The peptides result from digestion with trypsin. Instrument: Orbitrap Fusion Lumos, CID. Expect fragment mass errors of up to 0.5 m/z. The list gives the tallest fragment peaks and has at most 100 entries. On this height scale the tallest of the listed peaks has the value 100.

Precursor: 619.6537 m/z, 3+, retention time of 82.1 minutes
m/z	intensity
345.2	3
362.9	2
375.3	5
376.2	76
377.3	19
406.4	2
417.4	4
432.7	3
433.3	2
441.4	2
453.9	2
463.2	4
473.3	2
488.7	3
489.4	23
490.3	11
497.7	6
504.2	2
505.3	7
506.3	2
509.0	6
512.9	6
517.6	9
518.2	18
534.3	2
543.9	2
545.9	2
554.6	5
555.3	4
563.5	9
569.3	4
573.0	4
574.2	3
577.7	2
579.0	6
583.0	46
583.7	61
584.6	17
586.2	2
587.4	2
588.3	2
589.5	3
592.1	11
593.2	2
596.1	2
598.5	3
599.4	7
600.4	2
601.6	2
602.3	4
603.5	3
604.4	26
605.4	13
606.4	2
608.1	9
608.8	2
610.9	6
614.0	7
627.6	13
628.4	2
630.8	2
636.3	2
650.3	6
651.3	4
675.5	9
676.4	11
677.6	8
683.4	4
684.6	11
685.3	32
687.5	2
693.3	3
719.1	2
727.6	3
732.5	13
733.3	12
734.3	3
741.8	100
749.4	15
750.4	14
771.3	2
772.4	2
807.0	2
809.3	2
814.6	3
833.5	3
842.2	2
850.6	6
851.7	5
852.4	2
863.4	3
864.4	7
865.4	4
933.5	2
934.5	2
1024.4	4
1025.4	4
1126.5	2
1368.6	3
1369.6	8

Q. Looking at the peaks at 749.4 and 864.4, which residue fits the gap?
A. Measured gap 115.0 versus residue mass 115.0: a match to aspartate (D).

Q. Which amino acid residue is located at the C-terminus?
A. K (lysine).

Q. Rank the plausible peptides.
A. (tmt)-GDTFVDC(cam)TGADIK(tmt) (prob. 0.99)

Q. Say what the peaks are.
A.
376.2  y1
377.3  y1 iso1
417.4  y6++
489.4  y2
563.5  b8++
583.0  b9-H2O++
592.1  b9++
604.4  y3
605.4  y3 iso1
627.6  b10++
650.3  b4
675.5  y4
684.6  b11++
732.5  y5
741.8  b12++
749.4  b5
833.5  y6
864.4  b6
865.4  b6 iso1
1024.4  b7
1368.6  b11

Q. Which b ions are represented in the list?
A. b4, b5, b6, b7, b8, b9, b10, b11 and b12.

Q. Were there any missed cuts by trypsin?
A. No site was missed.